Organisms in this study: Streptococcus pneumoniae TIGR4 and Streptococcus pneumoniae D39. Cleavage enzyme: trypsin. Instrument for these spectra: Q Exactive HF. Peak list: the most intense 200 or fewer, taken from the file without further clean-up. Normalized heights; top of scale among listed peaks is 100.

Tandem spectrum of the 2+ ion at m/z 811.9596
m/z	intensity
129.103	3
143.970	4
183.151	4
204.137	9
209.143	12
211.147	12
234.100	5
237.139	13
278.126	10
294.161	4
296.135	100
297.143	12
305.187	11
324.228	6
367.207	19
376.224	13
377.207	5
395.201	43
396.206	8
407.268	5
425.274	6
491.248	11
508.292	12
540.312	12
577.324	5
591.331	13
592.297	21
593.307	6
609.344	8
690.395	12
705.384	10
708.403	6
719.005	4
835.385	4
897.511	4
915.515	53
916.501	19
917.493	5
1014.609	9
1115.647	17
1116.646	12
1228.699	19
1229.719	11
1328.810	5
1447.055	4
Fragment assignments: 204.137 = y2 +GK | 305.187 = y3 +T | 376.224 = y4 +A | 491.248 = y5 +D | 592.297 = y6 +T | 705.384 = y7 +I | 915.515 = y9 +PL | 1014.609 = y10 +V | 1115.647 = y11 +T | 1228.699 = y12 +I | 296.135 = b3 +TGH | 395.201 = b4 +V | 508.292 = b5 +I | 609.344 = b6 +T | 708.403 = b7 +V | 129.103 = y1-18 | 897.511 = y9-18 | 278.126 = b3-18 | 591.331 = b6-18 | 690.395 = b7-18 | 1229.719 = b12-18 | 183.151 = int(PL-28) | 209.143 = int(HV-28) | 211.147 = int(PL) | 237.139 = int(HV) | 294.161 = int(GHV) | 324.228 = int(PLI) | 396.206 = b4 M+1 | 1116.646 = y11 M+1
Match: TGHVITVPLITDATGK
Certainty: 0.99
PTMs: none
Chemical formula: C72H123N19O23
Calculated monoisotopic mass: 1621.9039 Da
Error: +0.4 ppm
Intensity explained: 79%
Cleavages seen: 11 of 15
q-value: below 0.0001
Taxon: Streptococcus pneumoniae
Stretches of unproven order: T1-H3, P8-L9, G15-K16